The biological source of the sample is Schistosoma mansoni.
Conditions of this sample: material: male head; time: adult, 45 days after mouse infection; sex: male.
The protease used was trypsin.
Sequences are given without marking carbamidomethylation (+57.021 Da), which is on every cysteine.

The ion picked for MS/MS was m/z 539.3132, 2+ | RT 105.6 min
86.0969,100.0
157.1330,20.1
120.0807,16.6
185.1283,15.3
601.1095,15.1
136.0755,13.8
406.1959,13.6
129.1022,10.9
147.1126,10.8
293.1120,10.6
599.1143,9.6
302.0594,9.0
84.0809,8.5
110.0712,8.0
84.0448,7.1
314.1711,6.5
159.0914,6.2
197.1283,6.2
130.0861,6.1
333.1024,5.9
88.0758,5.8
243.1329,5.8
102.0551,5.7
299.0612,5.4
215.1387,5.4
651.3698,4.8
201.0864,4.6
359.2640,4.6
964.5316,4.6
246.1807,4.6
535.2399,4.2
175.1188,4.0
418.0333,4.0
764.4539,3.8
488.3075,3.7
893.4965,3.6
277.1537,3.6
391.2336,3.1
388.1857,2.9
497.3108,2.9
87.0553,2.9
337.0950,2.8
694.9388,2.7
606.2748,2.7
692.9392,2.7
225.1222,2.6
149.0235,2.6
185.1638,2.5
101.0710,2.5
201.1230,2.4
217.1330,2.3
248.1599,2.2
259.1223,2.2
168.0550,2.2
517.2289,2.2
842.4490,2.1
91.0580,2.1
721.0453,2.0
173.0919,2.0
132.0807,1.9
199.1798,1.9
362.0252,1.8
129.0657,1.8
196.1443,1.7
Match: IAELYELVK 0.99
Calculated mass: 1076.6118 Da | Error: +0.1 ppm | Explained intensity: 66% | Source protein: Putative dynactin subunit (A0A3Q0KGS9) | Position in protein: 304-312 | Species: Schistosoma mansoni | Measured neutral mass: 1076.612 Da | Residues the ladder does not order: none
Ion assignments: 84.0448 [immonium E-H2O], 84.0809 [immonium K-NH3], 86.0969 [immonium L/I], 102.0551 [immonium E], 129.1022 [y1-H2O], 130.0861 [y1-NH3], 136.0755 [immonium Y], 147.1126 [y1], 157.1330 [a2], 173.0919 [internal-AE-CO], 185.1283 [b2], 201.0864 [internal-AE], 215.1387 [internal-EL-CO], 225.1222 [internal-EL-H2O], 243.1329 [internal-EL], 246.1807 [y2], 277.1537 [internal-LY], 293.1120 [internal-YE], 314.1711 [b3], 359.2640 [y3], 388.1857 [internal-ELY-H2O], 406.1959 [internal-ELY], 488.3075 [y4], 535.2399 [internal-ELYE], 651.3698 [y5], 764.4539 [y6], 893.4965 [y7], 964.5316 [y8]